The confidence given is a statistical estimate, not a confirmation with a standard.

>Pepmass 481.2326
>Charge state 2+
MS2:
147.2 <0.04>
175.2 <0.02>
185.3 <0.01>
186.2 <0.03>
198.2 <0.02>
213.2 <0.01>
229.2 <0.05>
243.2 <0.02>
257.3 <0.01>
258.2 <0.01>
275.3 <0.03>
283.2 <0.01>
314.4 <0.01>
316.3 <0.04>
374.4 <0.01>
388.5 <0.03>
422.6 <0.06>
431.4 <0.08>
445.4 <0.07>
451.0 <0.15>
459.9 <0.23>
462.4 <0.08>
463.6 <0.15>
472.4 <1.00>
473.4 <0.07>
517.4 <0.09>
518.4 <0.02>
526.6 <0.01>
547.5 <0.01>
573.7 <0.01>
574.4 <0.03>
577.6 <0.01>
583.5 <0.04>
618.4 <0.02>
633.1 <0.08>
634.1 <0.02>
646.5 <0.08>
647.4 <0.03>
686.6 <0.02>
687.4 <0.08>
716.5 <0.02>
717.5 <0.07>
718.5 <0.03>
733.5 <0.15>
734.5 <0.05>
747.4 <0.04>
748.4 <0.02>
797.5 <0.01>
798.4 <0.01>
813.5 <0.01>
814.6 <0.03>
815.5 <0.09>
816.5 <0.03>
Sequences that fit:
1) [Carbamyl]-GQSEEIQK - probable, 90%
Modifications: carbamylation on the N-terminus | Precursor error: -0.6 ppm | Explained intensity: 60%
Fragment annotation:
* 147.2 = y1
* 229.2 = b2
* 275.3 = y2
* 316.3 = b3
* 388.5 = y3
* 431.4 = y7^2+
* 445.4 = b4
* 472.4 = precursor-H2O^2+
* 517.4 = y4
* 518.4 = y4 isotope
* 574.4 = b5
* 646.5 = y5
* 647.4 = y5 isotope
* 687.4 = b6
* 716.5 = y6-NH3
* 733.5 = y6
* 734.5 = y6 isotope
* 815.5 = b7
* 816.5 = b7 isotope

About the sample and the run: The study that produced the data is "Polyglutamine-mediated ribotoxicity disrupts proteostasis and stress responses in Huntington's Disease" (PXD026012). Organisms in this study: Homo sapiens and Mus musculus. The study asks how polyglutamine-expanded huntingtin disrupts translation, leading to ribosome pausing, collisions and eIF5A depletion in Huntington's disease models. Proteomics was done on isolated polysomes, including RNase-digested polysomes, and on detergent-resistant aggregate fractions from HD mouse brain and cultured cells. The sample: method: CID, ion trap MS/MS peak list (MaxQuant). For digestion, trypsin was used. Fragment tolerance: 0.5 m/z.